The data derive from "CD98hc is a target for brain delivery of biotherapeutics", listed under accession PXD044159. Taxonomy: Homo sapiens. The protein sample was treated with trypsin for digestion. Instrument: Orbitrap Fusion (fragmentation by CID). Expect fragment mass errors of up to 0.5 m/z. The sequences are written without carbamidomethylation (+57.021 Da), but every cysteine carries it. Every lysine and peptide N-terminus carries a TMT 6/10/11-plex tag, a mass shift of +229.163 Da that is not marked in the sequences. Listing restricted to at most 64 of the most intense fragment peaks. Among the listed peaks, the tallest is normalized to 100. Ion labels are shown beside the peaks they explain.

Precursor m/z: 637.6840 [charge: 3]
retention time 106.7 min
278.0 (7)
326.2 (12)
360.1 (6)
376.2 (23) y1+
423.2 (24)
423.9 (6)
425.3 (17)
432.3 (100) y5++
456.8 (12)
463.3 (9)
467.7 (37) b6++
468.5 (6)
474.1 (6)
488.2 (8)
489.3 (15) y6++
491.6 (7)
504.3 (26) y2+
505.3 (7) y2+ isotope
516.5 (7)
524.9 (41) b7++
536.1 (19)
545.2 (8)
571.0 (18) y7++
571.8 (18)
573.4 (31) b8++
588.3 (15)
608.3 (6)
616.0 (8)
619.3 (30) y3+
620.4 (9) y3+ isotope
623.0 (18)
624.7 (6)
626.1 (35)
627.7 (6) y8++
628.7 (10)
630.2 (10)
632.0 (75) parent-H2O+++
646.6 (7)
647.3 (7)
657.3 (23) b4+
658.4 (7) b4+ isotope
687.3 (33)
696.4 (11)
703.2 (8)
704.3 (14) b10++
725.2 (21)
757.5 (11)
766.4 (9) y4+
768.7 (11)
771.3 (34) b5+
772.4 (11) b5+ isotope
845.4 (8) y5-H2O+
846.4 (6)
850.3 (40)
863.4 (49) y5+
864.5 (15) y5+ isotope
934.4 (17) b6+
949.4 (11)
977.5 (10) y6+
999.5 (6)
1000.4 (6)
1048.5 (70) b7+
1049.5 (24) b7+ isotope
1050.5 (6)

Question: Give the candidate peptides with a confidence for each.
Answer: VQSINYNPFDQK
ID confidence: 99%

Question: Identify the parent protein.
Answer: Olfactomedin-4 (OLFM4, Q6UX06), residues 478 to 489.

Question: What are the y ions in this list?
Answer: y1, y2, y3, y4, y5, y6, y7 and y8.

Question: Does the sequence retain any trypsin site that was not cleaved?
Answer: Zero missed sites.

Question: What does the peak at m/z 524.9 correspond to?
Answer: The identity of the m/z 524.9 peak is b7++: the first 7 residues (VQSINYN), charge 2+.